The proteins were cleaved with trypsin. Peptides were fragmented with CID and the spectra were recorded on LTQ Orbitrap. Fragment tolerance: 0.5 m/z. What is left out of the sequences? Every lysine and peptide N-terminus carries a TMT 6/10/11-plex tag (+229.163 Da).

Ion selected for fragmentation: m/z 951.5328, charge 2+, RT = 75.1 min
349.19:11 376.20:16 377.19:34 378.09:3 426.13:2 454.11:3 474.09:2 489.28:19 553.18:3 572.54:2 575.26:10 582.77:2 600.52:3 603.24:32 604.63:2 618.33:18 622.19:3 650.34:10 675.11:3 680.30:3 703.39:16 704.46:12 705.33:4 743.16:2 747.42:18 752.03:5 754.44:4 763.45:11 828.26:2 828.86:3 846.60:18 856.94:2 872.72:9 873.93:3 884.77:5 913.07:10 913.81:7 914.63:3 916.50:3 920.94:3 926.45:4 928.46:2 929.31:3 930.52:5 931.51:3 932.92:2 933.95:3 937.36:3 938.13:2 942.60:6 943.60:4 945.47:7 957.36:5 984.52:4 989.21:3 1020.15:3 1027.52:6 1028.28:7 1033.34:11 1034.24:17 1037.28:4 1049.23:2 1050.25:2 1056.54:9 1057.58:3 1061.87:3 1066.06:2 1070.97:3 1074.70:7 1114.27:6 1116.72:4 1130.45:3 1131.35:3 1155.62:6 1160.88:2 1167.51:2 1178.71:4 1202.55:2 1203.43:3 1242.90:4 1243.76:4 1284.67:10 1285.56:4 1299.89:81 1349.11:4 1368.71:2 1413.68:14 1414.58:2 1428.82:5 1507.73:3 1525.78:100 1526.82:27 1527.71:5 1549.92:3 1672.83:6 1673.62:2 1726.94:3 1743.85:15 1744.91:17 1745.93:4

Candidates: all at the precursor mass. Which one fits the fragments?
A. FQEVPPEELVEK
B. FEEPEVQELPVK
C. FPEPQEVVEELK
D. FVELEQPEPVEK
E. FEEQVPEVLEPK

C

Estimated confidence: very strong, 99%
Peaks accounted for: a1 (349.19), y1 (376.20), b1 (377.19), b1 isotope (378.09), y2 (489.28), a3 (575.26), b3 (603.24), y3 (618.33), y9^2 (650.34), y4 (747.42), y11^2 (763.45), y5 (846.60), y6-NH3 (928.46), prec-H2O^2 (942.60), y6 (945.47), b6 (957.36), b7 (1056.54), y7 (1074.70), b8 (1155.62), b9 (1284.67), b9 isotope (1285.56), y9 (1299.89), b10 (1413.68), b10 isotope (1414.58), y10 (1428.82), y11-H2O (1507.73), y11 (1525.78)